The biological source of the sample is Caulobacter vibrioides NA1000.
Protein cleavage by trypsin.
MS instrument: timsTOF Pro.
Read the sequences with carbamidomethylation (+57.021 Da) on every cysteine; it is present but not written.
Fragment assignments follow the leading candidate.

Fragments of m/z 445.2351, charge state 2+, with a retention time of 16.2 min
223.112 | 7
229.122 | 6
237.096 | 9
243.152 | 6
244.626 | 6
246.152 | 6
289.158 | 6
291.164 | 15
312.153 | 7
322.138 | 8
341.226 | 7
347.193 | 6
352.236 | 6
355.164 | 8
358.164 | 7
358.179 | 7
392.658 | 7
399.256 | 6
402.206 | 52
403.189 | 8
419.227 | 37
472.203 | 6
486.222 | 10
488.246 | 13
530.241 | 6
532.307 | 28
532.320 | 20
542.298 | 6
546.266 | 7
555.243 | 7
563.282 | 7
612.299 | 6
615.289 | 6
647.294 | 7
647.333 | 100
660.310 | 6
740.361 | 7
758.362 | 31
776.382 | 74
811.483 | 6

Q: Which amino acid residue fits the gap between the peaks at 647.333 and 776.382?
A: For a gap of 129.049, the match is glutamate (E), with residue mass 129.043.

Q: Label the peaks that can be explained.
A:
| m/z | ion |
|---|---|
| 291.16 | y3 |
| 419.23 | y4 |
| 532.31 | y5 |
| 647.33 | y6 |
| 776.38 | y7 |
| 358.16 | b3 |
| 402.21 | y4-NH3 |
| 758.36 | y7-H2O |
| 486.22 | internal EDIQ |

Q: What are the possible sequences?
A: LEDIQSGK 0.99

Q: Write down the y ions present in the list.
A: y3, y4, y5, y6 and y7.

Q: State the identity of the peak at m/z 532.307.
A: The peak at m/z 532.307 is the ion y5, which here means the last 5 residues (IQSGK), charge 1+.

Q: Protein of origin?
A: Ketol-acid reductoisomerase (NADP(+)) (ilvC, B8GXW2), residues 279 to 286.